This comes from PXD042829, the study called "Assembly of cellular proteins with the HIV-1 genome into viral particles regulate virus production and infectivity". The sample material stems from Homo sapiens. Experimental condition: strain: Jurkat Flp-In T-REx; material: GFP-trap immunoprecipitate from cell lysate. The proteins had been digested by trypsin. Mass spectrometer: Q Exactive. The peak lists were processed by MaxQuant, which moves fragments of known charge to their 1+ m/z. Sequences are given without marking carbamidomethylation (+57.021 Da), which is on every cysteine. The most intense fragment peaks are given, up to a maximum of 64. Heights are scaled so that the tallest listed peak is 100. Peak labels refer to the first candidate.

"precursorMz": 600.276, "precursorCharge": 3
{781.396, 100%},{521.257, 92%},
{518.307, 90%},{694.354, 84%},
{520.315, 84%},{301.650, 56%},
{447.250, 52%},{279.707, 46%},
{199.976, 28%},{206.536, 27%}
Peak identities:
694.354 → y6
781.396 → y7
Ranked matches:
* SCPNCRRSSM(ox)KPGFV (prob. 60%)